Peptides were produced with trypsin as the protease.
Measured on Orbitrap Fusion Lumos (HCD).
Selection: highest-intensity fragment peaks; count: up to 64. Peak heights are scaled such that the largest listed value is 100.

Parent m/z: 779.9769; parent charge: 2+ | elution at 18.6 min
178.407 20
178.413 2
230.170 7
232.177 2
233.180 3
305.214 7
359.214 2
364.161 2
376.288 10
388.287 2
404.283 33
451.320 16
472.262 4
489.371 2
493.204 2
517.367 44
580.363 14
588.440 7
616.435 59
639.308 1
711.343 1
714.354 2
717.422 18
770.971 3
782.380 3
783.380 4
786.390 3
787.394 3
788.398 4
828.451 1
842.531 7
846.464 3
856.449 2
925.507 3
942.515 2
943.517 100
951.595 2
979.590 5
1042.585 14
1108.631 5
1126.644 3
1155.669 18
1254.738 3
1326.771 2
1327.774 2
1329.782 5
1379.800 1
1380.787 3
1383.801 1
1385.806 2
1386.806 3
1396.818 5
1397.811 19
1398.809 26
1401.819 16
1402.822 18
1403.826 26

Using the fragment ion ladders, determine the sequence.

Given a precursor m/z of 779.9769 and a charge of 2+, the neutral mass equals 1557.939 Da.

y ions in order from the C-terminus, measured from water plus a proton (19.018):
y1 451.320: +432.302 = K(+304.21)
y2 580.363: +129.043 = E
y3 717.422: +137.059 = H
y4 846.464: +129.042 = E
y5 943.517: +97.053 = P
y6 1042.585: +99.068 = V
y7 1155.669: +113.084 = L/I
Spacing between the final y ion and MH+: 403.28 = V with the terminal +304.21

b ions, from the N-terminus, starting at a proton (1.007):
b1 404.283: +403.276 = V with the terminal +304.21
b2 517.367: +113.084 = L/I
b3 616.435: +99.068 = V
b5 842.531: +226.096 = a gap consistent with E + P
b6 979.590: +137.059 = H
b7 1108.631: +129.041 = E
From the last b ion to the whole peptide (MH+, less water): 432.30 = K(+304.21)

Match = (+304.21)-VLVPEHEK(+304.21), mass (calc.) = 1557.938 Da. Note that the steps do not separate L from I.

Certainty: 99%
What each peak is:
whole tag 305.214
internal PEH 364.161
a1 376.288
b1 404.283
y1 451.320
y5²⁺ 472.262
a2 489.371
internal PEHE 493.204
b2 517.367
y2 580.363
a3 588.440
b3 616.435
y3 717.422
precursor-H2O²⁺ 770.971
y4-H2O 828.451
b5 842.531
y4 846.464
y5-H2O 925.507
y5 943.517
a6 951.595
b6 979.590
y6 1042.585
b7 1108.631
y7 1155.669